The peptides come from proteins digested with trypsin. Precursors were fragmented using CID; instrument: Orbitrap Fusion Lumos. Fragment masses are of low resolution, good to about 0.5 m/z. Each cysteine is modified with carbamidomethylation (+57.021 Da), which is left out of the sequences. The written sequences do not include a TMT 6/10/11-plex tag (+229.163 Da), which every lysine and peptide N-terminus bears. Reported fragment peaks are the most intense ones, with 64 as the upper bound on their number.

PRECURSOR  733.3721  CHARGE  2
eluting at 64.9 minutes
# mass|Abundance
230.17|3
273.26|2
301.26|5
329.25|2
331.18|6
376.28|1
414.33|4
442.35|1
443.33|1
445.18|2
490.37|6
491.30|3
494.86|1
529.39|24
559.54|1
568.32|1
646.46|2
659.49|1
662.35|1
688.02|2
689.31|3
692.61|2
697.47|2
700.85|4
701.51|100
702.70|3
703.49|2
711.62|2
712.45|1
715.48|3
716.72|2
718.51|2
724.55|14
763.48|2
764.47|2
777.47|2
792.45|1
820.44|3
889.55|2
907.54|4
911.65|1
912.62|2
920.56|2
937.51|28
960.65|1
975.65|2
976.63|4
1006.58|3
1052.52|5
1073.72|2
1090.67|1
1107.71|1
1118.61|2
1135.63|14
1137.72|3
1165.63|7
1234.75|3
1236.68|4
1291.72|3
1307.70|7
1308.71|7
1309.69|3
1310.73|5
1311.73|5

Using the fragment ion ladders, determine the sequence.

With a charge of 2+, the precursor at m/z 733.3721 amounts to 1464.730 Da as a neutral molecule.

The y series is read from the C-terminus and starts from water plus a proton (19.018):
y? 331.18: +312.16 = maybe R + R
y? 646.46: +315.28 = a gap consistent with E + W
y? 937.51: +291.05 = a gap consistent with C(+57.02) + M, or Q + Y
y? 1052.52: +115.01 = D
y? 1165.63: +113.11 = L/I
Step from the final y ion to the whole peptide (MH+): 300.11 = A with the terminal +229.16

b-ion ladder, read starting at the N-terminus, from a single proton (1.007):
b1 301.26: +300.25 = A with the terminal +229.16
b2 414.33: +113.07 = L/I
b3 529.39: +115.06 = D
b4 689.31: +159.92 = C(+57.02)
b5 820.44: +131.13 = M
b6 907.54: +87.10 = S
b7 1006.58: +99.04 = V
b8 1135.63: +129.05 = E
b9 1234.75: +99.12 = V
b10 1291.72: +56.97 = G
From the last b ion to the whole peptide (MH+, less water): 156.01 = R

Record: peptide ALDCMSVEVGR, matched; mass 1464.727 Da, calculated. The ladders do not distinguish L from I.

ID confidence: 0.99
Fragment assignments:
301.26,b1
331.18,y3
414.33,b2
529.39,b3
646.46,y6
689.31,b4
724.55,prec-H2O++
820.44,b5
889.55,b6-H2O
907.54,b6
937.51,y8
1006.58,b7
1052.52,y9
1135.63,b8
1165.63,y10
1234.75,b9
1291.72,b10